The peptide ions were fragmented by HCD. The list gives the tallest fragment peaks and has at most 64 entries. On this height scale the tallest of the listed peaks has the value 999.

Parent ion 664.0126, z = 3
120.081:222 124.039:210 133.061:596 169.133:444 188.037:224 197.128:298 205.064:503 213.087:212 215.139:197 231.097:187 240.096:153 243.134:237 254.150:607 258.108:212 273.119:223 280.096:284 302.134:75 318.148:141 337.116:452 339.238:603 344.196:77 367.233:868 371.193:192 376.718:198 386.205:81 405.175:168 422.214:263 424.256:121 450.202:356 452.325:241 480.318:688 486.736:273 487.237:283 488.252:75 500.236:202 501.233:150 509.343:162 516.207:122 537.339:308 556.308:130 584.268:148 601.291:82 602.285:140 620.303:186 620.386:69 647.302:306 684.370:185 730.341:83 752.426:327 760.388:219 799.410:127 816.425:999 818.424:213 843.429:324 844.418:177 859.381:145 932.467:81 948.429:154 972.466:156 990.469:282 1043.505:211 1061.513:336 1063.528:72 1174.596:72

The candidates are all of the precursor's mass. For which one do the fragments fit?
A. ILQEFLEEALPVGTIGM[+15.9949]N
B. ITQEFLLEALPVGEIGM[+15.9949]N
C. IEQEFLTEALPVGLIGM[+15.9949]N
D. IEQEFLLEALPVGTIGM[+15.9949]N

C; IEQEFLTEALPVGLIGM[+15.9949]N.

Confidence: almost certain, 99%
Assigned peaks: 816.425 (y8); 367.233 (int(LPVG)); 480.318 (int(PVGLI)); 254.150 (int(PVG)); 133.061 (y1); 337.116 (y3); 450.202 (y4); 1061.513 (b9); 752.426 (y8-CH4SO); 843.429 (b7-H2O); 537.339 (int(PVGLIG)); 647.302 (b5); 280.096 (y2); 990.469 (b8); 243.134 (b2); 273.119 (y3-CH4SO); 120.081 (imm. F); 760.388 (b6); 1043.505 (b9-H2O); 500.236 (b4); 215.139 (a2); 371.193 (b3); 620.303 (y6); 844.418 (b7-NH3); 405.175 (int(QEF)); 972.466 (b8-H2O); 318.148 (int(IGM[+15.9949])); 556.308 (y6-CH4SO); 799.410 (y8-NH3); 386.205 (y4-CH4SO); 302.134 (int(TEA)); 1174.596 (b10)